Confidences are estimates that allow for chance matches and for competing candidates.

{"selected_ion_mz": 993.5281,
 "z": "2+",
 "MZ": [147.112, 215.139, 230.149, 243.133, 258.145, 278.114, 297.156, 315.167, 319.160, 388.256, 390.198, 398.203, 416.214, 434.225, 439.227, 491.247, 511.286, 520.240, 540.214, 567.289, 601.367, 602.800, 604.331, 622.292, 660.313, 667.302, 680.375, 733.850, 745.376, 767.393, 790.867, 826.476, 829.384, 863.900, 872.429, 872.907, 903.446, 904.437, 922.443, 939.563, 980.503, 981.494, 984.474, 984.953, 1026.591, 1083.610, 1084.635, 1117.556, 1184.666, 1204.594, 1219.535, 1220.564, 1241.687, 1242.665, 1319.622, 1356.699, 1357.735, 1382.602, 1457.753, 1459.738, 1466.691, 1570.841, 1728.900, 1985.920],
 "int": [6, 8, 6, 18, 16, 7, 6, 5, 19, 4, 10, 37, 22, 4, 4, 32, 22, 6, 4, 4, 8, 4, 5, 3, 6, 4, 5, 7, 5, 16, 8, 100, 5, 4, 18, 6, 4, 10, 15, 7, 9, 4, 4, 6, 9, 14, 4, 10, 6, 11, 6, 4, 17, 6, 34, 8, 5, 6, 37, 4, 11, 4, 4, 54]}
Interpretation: (cam)-VTGTITDGTGSLPGANVQIK, medium
Peak labels: 147.112 y1, 215.139 internal-TI, 230.149 a2, 258.145 b2, 297.156 b3-H2O, 315.167 b3, 388.256 y3, 398.203 b4-H2O, 416.214 b4, 439.227 internal-PGANV, 511.286 b5-H2O, 567.289 internal-PGANVQ, 601.367 y5, 745.376 b7, 826.476 y8, 903.446 b9, 939.563 y9, 1026.591 y10, 1083.610 y11, 1184.666 y12, 1241.687 y13, 1356.699 y14, 1457.753 y15, 1570.841 y16, 1728.900 y18

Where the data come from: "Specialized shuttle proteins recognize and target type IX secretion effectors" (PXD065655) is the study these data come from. Sample species: Flavobacterium johnsoniae. Sample details: strain: CJ1827 (streptomycin-resistant derivative of ATCC 17061); material: cell lysate; medium: Casitone Yeast Extract (CYE); extract: anti-GFP co-immunoprecipitation after DSSO cross-linking. The proteins underwent trypsin digestion. Instrument: Q Exactive Plus. Charge deconvolution was applied to those fragments whose charge was readable.